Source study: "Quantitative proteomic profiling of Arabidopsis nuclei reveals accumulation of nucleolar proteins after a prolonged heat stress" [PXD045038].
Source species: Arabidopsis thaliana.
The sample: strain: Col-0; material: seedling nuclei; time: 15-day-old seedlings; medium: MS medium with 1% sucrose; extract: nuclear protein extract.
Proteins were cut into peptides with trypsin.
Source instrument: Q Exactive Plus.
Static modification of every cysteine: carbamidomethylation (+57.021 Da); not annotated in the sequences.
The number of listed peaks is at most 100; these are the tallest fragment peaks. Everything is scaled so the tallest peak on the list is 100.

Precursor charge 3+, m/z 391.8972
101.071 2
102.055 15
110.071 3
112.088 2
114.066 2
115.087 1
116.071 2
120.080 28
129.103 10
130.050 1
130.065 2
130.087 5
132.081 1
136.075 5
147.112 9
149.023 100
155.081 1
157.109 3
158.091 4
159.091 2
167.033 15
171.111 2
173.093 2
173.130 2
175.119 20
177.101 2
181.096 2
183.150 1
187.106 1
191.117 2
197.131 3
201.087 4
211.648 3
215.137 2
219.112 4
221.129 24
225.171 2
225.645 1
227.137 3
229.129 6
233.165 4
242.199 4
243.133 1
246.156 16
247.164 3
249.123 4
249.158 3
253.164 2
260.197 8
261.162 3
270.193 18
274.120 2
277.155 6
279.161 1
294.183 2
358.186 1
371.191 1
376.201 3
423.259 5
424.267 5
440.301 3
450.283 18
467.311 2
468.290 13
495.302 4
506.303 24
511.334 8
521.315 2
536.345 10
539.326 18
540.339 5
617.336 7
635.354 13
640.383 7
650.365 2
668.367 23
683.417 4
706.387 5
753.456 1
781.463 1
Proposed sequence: RIPTAELFAR, very strong, 99%
Modifications: none; Calculated mass: 1172.6666 Da; Mass error: +2.7 ppm; Intensity explained: 50%; Bonds covered: 7 of 9; Neutral mass: 1172.670 Da; Order not fixed by the main ion series: R1-I2, P3-T4
Fragment assignments: {"120.080": "F immonium", "506.303": "y4", "668.367": "b6", "175.119": "y1", "539.326": "b5", "270.193": "b2", "450.283": "b4-H2O", "246.156": "y2", "102.055": "E immonium", "468.290": "b4", "635.354": "y5", "511.334": "a5", "617.336": "y5-H2O", "229.129": "y2-NH3", "706.387": "y6", "201.087": "int AE", "242.199": "a2", "158.091": "y1-NH3", "219.112": "int FA", "440.301": "a4", "376.201": "y3-NH3", "261.162": "b5-H2O^2", "157.109": "y1-H2O", "191.117": "int FA-CO", "215.137": "int EL-CO", "173.093": "int TA", "650.365": "b6-H2O", "521.315": "b5-H2O", "112.088": "R-NH3 immonium", "253.164": "b2-NH3", "243.133": "int EL", "155.081": "int TA-H2O", "753.456": "a7", "225.645": "b4-H2O^2", "781.463": "b7"}